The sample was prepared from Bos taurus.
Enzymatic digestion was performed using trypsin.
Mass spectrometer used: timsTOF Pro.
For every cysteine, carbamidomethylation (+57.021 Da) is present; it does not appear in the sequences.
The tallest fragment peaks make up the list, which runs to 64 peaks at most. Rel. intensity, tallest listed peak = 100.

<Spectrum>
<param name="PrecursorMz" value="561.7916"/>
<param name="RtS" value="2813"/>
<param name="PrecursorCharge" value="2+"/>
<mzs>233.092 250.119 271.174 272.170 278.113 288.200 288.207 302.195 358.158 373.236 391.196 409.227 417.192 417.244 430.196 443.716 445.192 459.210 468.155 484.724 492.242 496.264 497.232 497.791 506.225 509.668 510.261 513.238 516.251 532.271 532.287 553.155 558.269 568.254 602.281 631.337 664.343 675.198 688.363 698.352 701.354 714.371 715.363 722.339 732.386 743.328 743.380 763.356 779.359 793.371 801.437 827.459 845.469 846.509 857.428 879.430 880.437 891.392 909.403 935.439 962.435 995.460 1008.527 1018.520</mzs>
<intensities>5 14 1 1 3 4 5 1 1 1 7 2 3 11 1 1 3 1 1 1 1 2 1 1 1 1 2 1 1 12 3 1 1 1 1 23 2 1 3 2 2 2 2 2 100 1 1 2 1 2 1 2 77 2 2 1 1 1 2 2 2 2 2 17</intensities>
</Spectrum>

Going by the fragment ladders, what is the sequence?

Precursor m/z 561.7916, charge 2+, neutral mass 1121.569 Da.

y ladder, read from the C-terminal end, beginning with water plus a proton (19.018):
y2 288.200: +269.182 = a gap that fits L/I + R (order open)
y3 417.244: +129.044 = E
y4 532.271: +115.027 = D
y5 631.337: +99.066 = V
y6 732.386: +101.049 = T
y7 845.469: +113.083 = L/I
y8 1008.527: +163.058 = Y
From the last y ion up to MH+: 114.05 = N

b series, read from the N-terminus, beginning at a proton (1.007):
b2 278.113: +277.106 = a gap that fits N + Y (order open)
b3 391.196: +113.083 = L/I
b4 492.242: +101.046 = T

Partial sequence: NYLTVDE[gap 269.182]. Mass does not tell L from I, so L stands for either.

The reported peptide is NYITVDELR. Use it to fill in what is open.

- LR: calculated 269.185, observed 269.182
Whole peptide: calculated 1121.572 Da, measured 1121.569.

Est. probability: 99%
Peak labels:
  250.119 a2
  271.174 y2-NH3
  278.113 b2
  288.200 y2
  358.158 internal-DEL
  391.196 b3
  417.244 y3
  445.192 internal-TVDE
  492.242 b4
  532.271 y4
  631.337 y5
  714.371 y6-H2O
  715.363 y6-NH3
  732.386 y6
  827.459 y7-H2O
  845.469 y7
  1008.527 y8